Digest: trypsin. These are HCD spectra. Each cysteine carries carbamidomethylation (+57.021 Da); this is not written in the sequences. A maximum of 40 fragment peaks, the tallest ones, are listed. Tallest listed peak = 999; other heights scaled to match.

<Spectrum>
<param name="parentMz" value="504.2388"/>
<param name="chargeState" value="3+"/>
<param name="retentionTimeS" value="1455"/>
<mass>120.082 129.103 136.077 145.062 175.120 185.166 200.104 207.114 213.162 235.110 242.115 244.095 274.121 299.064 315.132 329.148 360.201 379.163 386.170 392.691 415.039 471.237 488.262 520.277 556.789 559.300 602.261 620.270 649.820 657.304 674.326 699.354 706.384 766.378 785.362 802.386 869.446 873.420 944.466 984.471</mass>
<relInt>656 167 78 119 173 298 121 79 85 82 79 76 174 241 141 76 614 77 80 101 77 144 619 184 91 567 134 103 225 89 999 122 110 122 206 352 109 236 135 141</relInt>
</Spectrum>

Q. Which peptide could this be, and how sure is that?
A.
1. GSFSSTAAQDAQGQR (very high)

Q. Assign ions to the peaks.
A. 120.08: immonium F | 145.06: b2 | 175.12: y1 | 200.10: internal-AQ | 207.11: internal-SF-28 | 235.11: internal-SF | 244.10: internal-QD | 274.12: b3-18 | 315.13: internal-AQD | 360.20: y3 | 379.16: b4 | 386.17: internal-AAQD | 392.69: y7-18^2 | 471.24: y4-17 | 488.26: y4 | 559.30: y5 | 620.27: b7-18 | 657.30: y6-17 | 674.33: y6 | 785.36: y7-17 | 802.39: y7 | 873.42: y8 | 944.47: y9

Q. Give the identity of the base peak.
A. Ion y6 is the peak at m/z 674.326: the last 6 residues (DAQGQR), charge 1+.

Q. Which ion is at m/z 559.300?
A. m/z 559.300 corresponds to y5, i.e. the last 5 residues (AQGQR), charge 1+.

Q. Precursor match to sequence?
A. +9.1 ppm, based on a calculated m/z of 504.2342.